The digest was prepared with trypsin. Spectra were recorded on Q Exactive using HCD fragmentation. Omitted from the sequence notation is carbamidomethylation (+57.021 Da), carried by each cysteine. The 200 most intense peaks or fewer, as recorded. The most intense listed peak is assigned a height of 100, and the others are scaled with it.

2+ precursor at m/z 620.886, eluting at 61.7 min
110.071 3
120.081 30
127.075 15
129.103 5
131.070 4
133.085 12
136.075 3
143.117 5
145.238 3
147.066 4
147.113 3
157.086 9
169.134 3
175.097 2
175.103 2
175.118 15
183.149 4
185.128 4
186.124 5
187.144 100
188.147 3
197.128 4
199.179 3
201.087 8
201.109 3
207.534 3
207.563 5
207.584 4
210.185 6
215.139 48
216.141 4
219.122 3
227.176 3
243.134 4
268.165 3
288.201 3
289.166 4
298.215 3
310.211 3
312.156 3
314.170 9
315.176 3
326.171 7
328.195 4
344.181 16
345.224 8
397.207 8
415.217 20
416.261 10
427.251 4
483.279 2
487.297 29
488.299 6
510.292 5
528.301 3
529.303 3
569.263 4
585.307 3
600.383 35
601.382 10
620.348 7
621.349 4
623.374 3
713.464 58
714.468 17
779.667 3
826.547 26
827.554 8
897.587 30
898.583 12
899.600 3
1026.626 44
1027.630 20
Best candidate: TLEAILLAAGLR
Posterior probability: 0.99
Other possibilities: none close
Modified residues: none
Calculated monoisotopic mass: 1239.7551 Da
Matched intensity: 77%
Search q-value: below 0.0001
Observed mass: 1239.757 Da
Identified fragments: 175.118 is y1; 288.201 is y2; 345.224 is y3; 416.261 is y4; 487.297 is y5; 600.383 is y6; 713.464 is y7; 826.547 is y8; 897.587 is y9; 1026.626 is y10; 215.139 is b2; 344.181 is b3; 415.217 is b4; 528.301 is b5; 328.195 is y3-NH3; 197.128 is b2-H2O; 326.171 is b3-H2O; 397.207 is b4-H2O; 510.292 is b5-H2O; 623.374 is b6-H2O; 187.144 is a2; 185.128 is internal AI; 199.179 is internal IL-CO; 201.087 is internal EA; 227.176 is internal IL; 243.134 is internal LE; 314.170 is internal LEA; 427.251 is internal LEAI; 188.147 is a2 isotope; 216.141 is b2 isotope; 315.176 is internal LEA isotope; 488.299 is y5 isotope; 601.382 is y6 isotope; 714.468 is y7 isotope; 827.554 is y8 isotope; 898.583 is y9 isotope; 1027.630 is y10 isotope